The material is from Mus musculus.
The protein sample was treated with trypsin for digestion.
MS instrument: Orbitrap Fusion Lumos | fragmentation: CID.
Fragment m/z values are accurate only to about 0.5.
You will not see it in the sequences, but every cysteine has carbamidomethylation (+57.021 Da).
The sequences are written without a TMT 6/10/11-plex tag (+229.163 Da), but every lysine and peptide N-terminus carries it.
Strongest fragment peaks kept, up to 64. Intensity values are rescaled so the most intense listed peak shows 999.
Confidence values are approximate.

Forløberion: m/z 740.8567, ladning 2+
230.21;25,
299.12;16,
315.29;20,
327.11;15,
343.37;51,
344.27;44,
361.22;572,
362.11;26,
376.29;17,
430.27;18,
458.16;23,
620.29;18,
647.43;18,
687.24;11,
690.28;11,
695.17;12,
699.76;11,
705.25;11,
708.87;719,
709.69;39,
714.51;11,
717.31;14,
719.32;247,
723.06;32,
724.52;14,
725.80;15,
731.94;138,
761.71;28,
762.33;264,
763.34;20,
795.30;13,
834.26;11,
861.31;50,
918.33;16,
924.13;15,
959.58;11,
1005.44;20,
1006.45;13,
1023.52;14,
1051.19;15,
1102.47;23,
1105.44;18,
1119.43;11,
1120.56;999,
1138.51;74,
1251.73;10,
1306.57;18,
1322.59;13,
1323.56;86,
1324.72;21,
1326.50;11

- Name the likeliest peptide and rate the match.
  LSGCDVGSDWR (0.99)

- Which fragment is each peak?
  361.22 is y2; 719.32 is y6; 1138.51 is y10; 343.37 is b1; 762.33 is b5; 861.31 is b6; 1005.44 is b8; 1120.56 is b9; 1306.57 is b10; 458.16 is y3-H2O; 1102.47 is b9-H2O; 315.29 is a1; 731.94 is parent-H2O++; 362.11 is y2 isotope; 763.34 is b5 isotope; 1006.45 is b8 isotope